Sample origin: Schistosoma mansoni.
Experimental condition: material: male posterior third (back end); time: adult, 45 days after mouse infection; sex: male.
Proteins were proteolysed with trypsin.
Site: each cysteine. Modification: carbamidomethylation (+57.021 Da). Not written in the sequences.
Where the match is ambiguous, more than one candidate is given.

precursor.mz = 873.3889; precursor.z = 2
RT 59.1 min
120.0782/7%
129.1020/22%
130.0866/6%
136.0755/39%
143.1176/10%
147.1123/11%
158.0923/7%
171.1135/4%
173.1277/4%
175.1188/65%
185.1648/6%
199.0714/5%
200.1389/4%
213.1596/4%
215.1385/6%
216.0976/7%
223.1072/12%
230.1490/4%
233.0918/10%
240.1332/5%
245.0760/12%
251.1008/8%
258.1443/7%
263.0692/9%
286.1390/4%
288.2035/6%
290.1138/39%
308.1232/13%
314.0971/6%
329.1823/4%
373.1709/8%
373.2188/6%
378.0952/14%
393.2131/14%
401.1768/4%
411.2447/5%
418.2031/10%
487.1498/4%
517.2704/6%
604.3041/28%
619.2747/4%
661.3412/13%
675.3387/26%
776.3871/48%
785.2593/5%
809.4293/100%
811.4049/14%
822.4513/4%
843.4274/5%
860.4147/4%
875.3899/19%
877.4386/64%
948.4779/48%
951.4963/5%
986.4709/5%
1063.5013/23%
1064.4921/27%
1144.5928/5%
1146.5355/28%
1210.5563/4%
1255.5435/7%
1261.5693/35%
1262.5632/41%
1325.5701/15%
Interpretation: YSGIDM[Oxidation]N[Deamidated]ATTASVQDR (99%)
Mass error: +3.4 ppm
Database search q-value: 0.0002
Stretches of unproven order: Y1-S2, Q14-D15
Fragment annotation: y1 at 175.1188 | y8 at 877.4386 | y9 at 948.4779 | y7 at 776.3871 | y12-CH4SO M+1 at 1262.5632 | imm Y at 136.0755 | b3-H2O at 290.1138 | y12-CH4SO at 1261.5693 | y5 at 604.3041 | y11-CH4SO at 1146.5355 | y6 at 675.3387 | y10 at 1063.5013 | y12 at 1325.5701 | int DM[Oxidation]N[Deamidated] at 378.0952 | b3 at 308.1232 | a2 at 223.1072 | int GI-CO at 143.1176 | y3 at 418.2031 | b2-H2O at 233.0918 | int DM[Oxidation] at 263.0692 | int SGID at 373.1709 | b2 at 251.1008 | y1-NH3 at 158.0923 | int SGI at 258.1443 | y4 at 517.2704 | int SGI-H2O at 240.1332 | y11 at 1210.5563 | int GID at 286.1390 | y3-NH3 at 401.1768 | int GI at 171.1135 | b6-CH4SO at 619.2747 | y8-NH3 at 860.4147